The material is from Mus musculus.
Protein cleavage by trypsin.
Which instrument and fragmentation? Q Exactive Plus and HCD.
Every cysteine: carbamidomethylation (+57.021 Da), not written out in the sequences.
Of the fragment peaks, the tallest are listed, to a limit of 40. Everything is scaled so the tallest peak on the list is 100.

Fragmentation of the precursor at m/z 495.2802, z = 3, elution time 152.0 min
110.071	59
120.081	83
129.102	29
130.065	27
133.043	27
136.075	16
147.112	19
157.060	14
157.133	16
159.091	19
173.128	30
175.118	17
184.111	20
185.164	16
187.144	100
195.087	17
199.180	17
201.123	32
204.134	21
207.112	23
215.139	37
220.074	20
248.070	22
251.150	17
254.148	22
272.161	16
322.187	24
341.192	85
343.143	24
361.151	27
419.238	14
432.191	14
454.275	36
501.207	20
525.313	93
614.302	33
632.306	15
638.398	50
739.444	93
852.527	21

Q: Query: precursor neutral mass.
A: In daltons, 1482.819, from (m/z − 1.00728) × 3.

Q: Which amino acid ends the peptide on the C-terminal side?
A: Residue: lysine (K).

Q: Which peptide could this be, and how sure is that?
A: CSLASLLTIALHGK
Probability: 0.99

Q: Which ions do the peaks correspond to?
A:
110.071	imm(H)
129.102	y1-H2O
133.043	a1
147.112	y1
173.128	internal-SL-CO
187.144	internal-LT-CO
195.087	internal-HG
201.123	internal-SL
204.134	y2
215.139	internal-LT
220.074	a2
248.070	b2
251.150	internal-LH
254.148	internal-SLA-H2O
272.161	internal-SLA
322.187	internal-ALH
341.192	y3
343.143	b3-H2O
361.151	b3
432.191	b4
454.275	y4
501.207	b5-H2O
525.313	y5
632.306	b6
638.398	y6
739.444	y7
852.527	y8

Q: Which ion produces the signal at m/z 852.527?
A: Peak at m/z 852.527, assigned y8: the last 8 residues (LTIALHGK), charge 1+.

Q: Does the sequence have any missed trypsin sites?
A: No.